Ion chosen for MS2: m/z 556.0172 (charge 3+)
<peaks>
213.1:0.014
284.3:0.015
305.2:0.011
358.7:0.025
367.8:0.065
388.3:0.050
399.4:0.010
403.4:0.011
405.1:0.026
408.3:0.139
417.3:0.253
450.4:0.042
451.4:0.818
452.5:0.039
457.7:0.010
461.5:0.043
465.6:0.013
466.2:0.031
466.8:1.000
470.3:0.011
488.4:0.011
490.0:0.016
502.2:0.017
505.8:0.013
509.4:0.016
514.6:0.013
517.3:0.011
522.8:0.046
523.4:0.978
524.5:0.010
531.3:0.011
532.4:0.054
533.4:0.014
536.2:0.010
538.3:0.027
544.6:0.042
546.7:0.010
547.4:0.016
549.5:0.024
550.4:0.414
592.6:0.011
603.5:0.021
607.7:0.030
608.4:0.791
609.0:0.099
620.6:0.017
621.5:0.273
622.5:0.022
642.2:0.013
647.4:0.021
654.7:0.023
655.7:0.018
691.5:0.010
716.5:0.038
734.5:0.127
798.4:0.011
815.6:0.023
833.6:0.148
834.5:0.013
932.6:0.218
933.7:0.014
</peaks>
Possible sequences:
- [TMTpro]-DLNSVVIAVK[TMTpro], probability 99%
Molecular formula: C63[13C]14H134N14[15N]4O21 | Monoisotopic mass: 1665.0322 Da | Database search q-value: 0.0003 | Protein's organism: Homo sapiens | Order not shown by the fragments: D1-N3, S4-V6
Annotated peaks: {"y1": 451.4, "y2": 550.4, "y3": 621.5, "y4": 734.5, "b3": 647.4, "b7 2+": 523.4, "b9 2+": 608.4, "y2-H2O": 532.4, "y3-H2O": 603.5, "b5-H2O 2+ or y5-H2O 2+": 408.3, "y5 2+ or b5 2+": 417.3, "b6 2+ or y6 2+": 466.8, "y5 or b5": 833.6, "b6 or y6": 932.6, "y1 M+1": 452.5, "y3 M+1": 622.5}

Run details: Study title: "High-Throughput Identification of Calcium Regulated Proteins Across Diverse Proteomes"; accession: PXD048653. Species of origin: Homo sapiens. Sample conditions: strain: HEK293T; material: cell lysate, soluble fraction after heating; treatment: thermal gradient 42-62 °C (PISA); fraction: 2. Protein digestion was performed with trypsin. Mass spectrometer Orbitrap Eclipse, fragmentation CID. MS2 resolution: low (0.5 m/z tolerance).